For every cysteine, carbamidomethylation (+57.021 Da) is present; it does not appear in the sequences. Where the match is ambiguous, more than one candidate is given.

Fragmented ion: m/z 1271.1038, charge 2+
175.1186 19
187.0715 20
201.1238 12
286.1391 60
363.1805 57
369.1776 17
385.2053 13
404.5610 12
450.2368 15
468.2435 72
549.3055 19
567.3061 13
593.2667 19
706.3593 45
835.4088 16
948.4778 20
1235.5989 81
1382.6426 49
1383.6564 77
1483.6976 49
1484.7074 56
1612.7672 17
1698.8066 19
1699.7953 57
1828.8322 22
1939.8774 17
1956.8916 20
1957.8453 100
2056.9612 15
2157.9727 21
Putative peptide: EGVVTVEESQTFGTELELTEGMR [0.99]
Formula: C107H173N27O42S; Cleavages seen: 14 of 22; Precursor neutral mass: 2540.193 Da; Residues the ladder does not order: E1-G2, T5-V6, S9-Q10, G13-E15, T19-E20, G21-M22
Ions assigned: 175.12 = y1, 187.07 = b2, 201.12 = int VT, 286.14 = b3, 363.18 = y3, 385.21 = b4, 468.24 = b5-H2O, 567.31 = b6-H2O, 593.27 = y5, 706.36 = y6, 835.41 = y7, 948.48 = y8, 1235.60 = y11, 1382.64 = y12, 1383.66 = y12 isotope, 1483.70 = y13, 1484.71 = y13 isotope, 1698.81 = y15, 1939.88 = y17-NH3, 1956.89 = y17

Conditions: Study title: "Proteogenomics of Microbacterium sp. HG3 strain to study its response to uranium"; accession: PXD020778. Species sampled: Microbacterium sp. The sample: strain: HG3. The peptides come from proteins digested with trypsin. The experiment used Q Exactive HF as its mass spectrometer.